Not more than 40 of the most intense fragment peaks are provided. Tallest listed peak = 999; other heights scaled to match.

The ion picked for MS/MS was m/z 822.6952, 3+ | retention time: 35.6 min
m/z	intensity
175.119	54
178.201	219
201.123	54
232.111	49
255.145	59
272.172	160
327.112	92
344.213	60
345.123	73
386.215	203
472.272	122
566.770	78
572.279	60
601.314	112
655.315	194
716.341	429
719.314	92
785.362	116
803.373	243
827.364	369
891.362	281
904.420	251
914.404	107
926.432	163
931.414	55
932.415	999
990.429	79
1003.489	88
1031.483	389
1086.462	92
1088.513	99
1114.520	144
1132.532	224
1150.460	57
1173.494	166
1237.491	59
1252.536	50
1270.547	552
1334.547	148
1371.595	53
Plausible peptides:
1. (+229.16)-NQEDSEVTPSC(+57.02)VGDM(+15.99)ADNPR [0.99]
Molecular formula: C94[13C]4H157N28[15N]O41S2
Calculated monoisotopic mass: 2465.0638 Da
Intensity explained: 92%
Backbone bonds with an ion: 17 of 19
Protein: Septin-9 (Septin9, Q80UG5)
Position in protein: 236-255
Organism: Mus musculus
Ion assignments: 175.119 (y(1)) | 272.172 (y(2)) | 386.215 (y(3)) | 572.279 (y(5)) | 719.314 (y(6)) | 891.362 (y(8)) | 990.429 (y(9)) | 1150.460 (y(10)) | 1237.491 (y(11)) | 1334.547 (y(12)) | 344.213 (b(1)) | 472.272 (b(2)) | 601.314 (b(3)) | 716.341 (b(4)) | 803.373 (b(5)) | 932.415 (b(6)) | 1031.483 (b(7)) | 1132.532 (b(8)) | 255.145 (y(2)-NH3) | 655.315 (y(6)-CH4SO) | 827.364 (y(8)-CH4SO) | 926.432 (y(9)-CH4SO) | 1086.462 (y(10)-CH4SO) | 1173.494 (y(11)-CH4SO) | 1270.547 (y(12)-CH4SO) | 1371.595 (y(13)-CH4SO) | 785.362 (b(5)-H2O) | 914.404 (b(6)-H2O) | 1114.520 (b(8)-H2O) | 904.420 (a(6)) | 1003.489 (a(7)) | 201.123 (internal-VT) | 327.112 (internal-PSC(+57.02)-H2O) | 345.123 (internal-PSC(+57.02))

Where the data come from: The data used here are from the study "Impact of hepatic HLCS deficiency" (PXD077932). Source species: Mus musculus. The sample: run type: fraction series; material: liver; genotype: Hlcs floxed; time: 24 h fasted; tmt mix: eGFP-injected control and iCre-injected Hlcs liver knockout; fraction: 23. Proteins were proteolysed with trypsin. Acquisition details: instrument Orbitrap Fusion Lumos, fragmentation HCD.